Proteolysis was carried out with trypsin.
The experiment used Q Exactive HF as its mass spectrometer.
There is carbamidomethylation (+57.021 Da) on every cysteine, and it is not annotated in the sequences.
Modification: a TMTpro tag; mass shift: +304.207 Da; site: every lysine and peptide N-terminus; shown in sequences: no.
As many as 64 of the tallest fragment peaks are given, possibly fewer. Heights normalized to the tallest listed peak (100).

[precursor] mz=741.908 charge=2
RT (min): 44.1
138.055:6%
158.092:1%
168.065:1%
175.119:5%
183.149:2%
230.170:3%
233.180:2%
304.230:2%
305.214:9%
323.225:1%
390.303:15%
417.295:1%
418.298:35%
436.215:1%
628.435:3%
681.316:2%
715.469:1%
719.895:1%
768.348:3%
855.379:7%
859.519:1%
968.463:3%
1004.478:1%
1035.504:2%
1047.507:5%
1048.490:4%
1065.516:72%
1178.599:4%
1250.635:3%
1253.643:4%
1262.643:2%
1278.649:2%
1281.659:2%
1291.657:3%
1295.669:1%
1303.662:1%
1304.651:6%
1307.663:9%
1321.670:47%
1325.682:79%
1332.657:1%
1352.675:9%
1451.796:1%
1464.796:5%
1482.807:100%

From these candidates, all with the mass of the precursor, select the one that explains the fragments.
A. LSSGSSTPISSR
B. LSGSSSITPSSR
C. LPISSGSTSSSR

LPISSGSTSSSR, labeled C. Matched b and y ions per candidate: 3 for A, 3 for B and 11 for C.

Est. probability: 99%
Peak annotations: y1-NH3 at 158.09, y1 at 175.12, whole tag at 305.21, a1 at 390.30, b1 at 418.30, y4 at 436.22, b3 at 628.44, y7 at 681.32, b4 at 715.47, y8 at 768.35, y9 at 855.38, b6 at 859.52, y10 at 968.46, y11-H2O at 1047.51, y11-NH3 at 1048.49, y11 at 1065.52, p at 1482.81